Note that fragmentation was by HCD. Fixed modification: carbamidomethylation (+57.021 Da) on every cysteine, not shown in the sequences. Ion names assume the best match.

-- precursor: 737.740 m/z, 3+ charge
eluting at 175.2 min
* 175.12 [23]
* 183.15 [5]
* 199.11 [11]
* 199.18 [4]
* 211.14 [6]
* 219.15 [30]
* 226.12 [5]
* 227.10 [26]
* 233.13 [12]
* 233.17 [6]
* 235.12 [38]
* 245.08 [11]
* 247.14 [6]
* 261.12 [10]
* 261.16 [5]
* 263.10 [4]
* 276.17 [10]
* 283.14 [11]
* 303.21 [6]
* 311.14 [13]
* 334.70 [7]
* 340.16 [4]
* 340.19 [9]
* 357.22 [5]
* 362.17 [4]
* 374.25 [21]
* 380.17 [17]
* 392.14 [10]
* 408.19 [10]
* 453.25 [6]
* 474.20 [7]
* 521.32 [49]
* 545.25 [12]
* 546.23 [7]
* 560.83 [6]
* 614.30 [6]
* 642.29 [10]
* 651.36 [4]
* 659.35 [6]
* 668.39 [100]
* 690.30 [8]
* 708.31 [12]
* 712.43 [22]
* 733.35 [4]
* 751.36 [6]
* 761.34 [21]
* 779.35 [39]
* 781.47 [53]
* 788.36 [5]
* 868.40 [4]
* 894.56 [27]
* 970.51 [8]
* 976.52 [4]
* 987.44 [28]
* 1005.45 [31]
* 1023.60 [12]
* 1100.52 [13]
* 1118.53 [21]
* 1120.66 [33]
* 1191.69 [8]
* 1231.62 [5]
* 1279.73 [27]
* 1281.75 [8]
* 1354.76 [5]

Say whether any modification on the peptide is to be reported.
No, none.

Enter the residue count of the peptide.
Residue count: 17.

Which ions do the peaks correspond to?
{"668.39": "y5+", "781.47": "y6+", "521.32": "y4+", "1120.66": "y9+", "894.56": "y7+", "175.12": "y1+", "374.25": "y3+", "1023.60": "y8+", "545.25": "internal HPYF", "642.29": "internal PYFYA", "1191.69": "y10+", "474.20": "internal YFY", "334.70": "y5++", "303.21": "y2+", "560.83": "y9++", "1354.76": "y11+", "357.22": "y3-NH3+", "261.16": "y4++", "651.36": "y5-NH3+"}

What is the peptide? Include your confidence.
RRHPYFYAPELLFFAKR
Assignment confidence: 0.99

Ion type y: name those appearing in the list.
y1, y2, y3, y4, y5, y6, y7, y8, y9, y10 and y11.

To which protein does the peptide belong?
Albumin (ALB, P02768), residues 168 to 184.

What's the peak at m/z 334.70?
Identity of m/z 334.70: y5++ - the last 5 residues (FFAKR), charge 2+.

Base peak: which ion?
The signal at m/z 668.39 is annotated y5+: the last 5 residues (FFAKR), charge 1+.